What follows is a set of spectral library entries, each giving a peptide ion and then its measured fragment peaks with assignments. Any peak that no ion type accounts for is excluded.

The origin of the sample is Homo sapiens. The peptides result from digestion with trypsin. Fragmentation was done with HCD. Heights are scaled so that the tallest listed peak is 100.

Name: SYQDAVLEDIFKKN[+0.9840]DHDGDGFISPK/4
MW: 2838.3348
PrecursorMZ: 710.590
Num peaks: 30
129.102 12 y1-H2O
136.075 22 imm. Y
147.113 3 y1
187.071 3 internal-DA
223.107 100 a2
226.155 3 y2-H2O
243.132 3 internal-LE
244.092 8 internal-QD
244.165 17 y2
251.102 9 b2
276.169 3 internal-FK
286.138 9 internal-DAV
315.129 4 internal-QDA
331.196 12 y3
351.166 3 a3
358.160 4 internal-LED
536.756 10 y10^2
585.261 3 y11-H2O^2
594.270 11 y11^2
648.371 14 y6
651.787 3 y12^2
726.024 12 y19^3
820.418 10 y8
853.418 3 y15^2
935.449 3 y9
1022.984 3 y18-H2O^2
1031.987 4 y18^2
1072.519 3 y10
1073.516 4 y10+i
1187.525 4 y11
Confidence in the match: secure, 98%

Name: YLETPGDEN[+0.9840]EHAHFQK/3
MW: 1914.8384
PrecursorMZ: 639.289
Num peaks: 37
136.076 85 imm. Y
147.113 8 y1
243.134 9 internal-LE
249.159 100 a2
257.161 3 y2-H2O
258.145 8 y2-NH3
270.108 16 internal-PGD
275.167 6 y2
277.155 36 b2
344.181 4 internal-LET
399.151 9 internal-PGDE
406.194 8 b3
422.239 11 y3
448.723 2 y7^2
506.239 3 y8^2
514.175 14 internal-PGDEN[+0.9840]
559.301 11 y4
561.756 3 y9-H2O^2
570.760 4 y9^2
628.278 3 y10^2
630.335 3 y5
643.222 3 internal-PGDEN[+0.9840]E
656.784 8 y11^2
696.302 12 y12-H2O^2
696.800 15 y12-NH3^2
705.306 91 y12^2
755.833 19 y13^2
767.385 8 y6
811.346 9 y14-H2O^2
811.847 12 y14-NH3^2
820.358 4 y14^2
868.388 3 y15-NH3^2
896.442 19 y7
1011.465 14 y8
1140.498 8 y9
1312.549 10 y11
1409.613 8 y12
Confidence in the match: secure, 99%